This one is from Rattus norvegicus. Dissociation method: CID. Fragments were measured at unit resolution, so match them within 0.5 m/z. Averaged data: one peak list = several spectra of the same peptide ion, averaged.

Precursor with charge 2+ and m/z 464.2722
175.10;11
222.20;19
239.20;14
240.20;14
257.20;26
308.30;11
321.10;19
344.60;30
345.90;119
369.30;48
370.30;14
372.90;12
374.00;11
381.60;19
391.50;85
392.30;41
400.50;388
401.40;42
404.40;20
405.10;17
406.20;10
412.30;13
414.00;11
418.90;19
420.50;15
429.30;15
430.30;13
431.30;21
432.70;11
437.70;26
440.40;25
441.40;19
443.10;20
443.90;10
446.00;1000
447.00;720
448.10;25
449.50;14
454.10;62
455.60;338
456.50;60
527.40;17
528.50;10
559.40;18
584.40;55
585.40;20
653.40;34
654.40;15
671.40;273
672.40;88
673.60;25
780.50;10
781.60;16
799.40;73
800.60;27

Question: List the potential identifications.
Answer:
1. KKSGSAPPR - 0.99

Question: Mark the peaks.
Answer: 369.30 y3; 440.40 y4; 584.40 y6; 671.40 y7; 799.40 y8; 400.50 y8++; 257.20 b2; 653.40 y7-H2O; 391.50 y8-H2O++; 455.60 precursor-H2O++; 370.30 y3 iso1; 585.40 y6 iso1; 672.40 y7 iso1; 800.60 y8 iso1

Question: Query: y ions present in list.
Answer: y3, y4, y6, y7 and y8.

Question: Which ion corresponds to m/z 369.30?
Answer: You are looking at y3 at m/z 369.30, which corresponds to the last 3 residues (PPR), charge 1+.

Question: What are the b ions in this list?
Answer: b2.

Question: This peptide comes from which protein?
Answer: Solute carrier family 2, facilitated glucose transporter member 2 (Slc2a2, P12336), residues 499 to 507.